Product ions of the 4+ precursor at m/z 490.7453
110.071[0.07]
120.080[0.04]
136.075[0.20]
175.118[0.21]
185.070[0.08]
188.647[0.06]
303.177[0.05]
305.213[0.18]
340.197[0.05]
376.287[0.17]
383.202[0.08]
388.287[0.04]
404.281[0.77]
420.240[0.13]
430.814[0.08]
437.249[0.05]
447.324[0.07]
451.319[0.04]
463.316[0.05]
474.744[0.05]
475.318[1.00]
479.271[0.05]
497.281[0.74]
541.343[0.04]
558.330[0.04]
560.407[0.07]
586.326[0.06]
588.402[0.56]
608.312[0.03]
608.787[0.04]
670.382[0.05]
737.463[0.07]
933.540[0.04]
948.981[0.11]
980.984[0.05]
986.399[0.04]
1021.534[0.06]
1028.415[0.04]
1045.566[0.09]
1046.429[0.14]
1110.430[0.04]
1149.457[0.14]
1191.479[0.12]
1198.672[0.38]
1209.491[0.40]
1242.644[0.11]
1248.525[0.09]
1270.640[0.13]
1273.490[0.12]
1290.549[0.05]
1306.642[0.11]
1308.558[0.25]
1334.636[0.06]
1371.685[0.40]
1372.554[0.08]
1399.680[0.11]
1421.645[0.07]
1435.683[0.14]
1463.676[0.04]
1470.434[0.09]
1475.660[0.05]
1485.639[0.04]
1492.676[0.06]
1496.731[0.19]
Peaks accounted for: 175.118 is y1, 303.177 is y3, 497.281 is y5, 1110.430 is y10, 1273.490 is y11, 1372.554 is y12, 1485.639 is y13, 404.281 is b1, 475.318 is b2, 588.402 is b3, 1463.676 is b10, 383.202 is y4-NH3, 1046.429 is y10-CH4SO, 1209.491 is y11-CH4SO, 1308.558 is y12-CH4SO, 1421.645 is y13-CH4SO, 1492.676 is y14-CH4SO, 1399.680 is b10-CH4SO, 1496.731 is b11-CH4SO, 376.287 is a1, 447.324 is a2, 560.407 is a3, 1435.683 is a10, 474.744 is precursor-CH4SO^4, 136.075 is imm Y, 305.213 is whole tag
Peptide: (tmtpro)-VALVYGQM(ox)NEPPGAR and a calcium ion in place of two protons (+37.947 Da), position not fixed by the fragments
Confidence: strong
From protein: ATP synthase F(1) complex catalytic subunit beta, mitochondrial (Atp5f1b, P56480)
Location: 265-279

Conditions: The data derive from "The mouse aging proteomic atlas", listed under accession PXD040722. The sample analysed here came from Mus musculus. Sample conditions: strain: C57BL/6J; genotype: wild type; mixed in run: ages 6, 15, 24 and 30 months. The enzyme used for digestion was trypsin. Acquisition instrument: Orbitrap Fusion Lumos.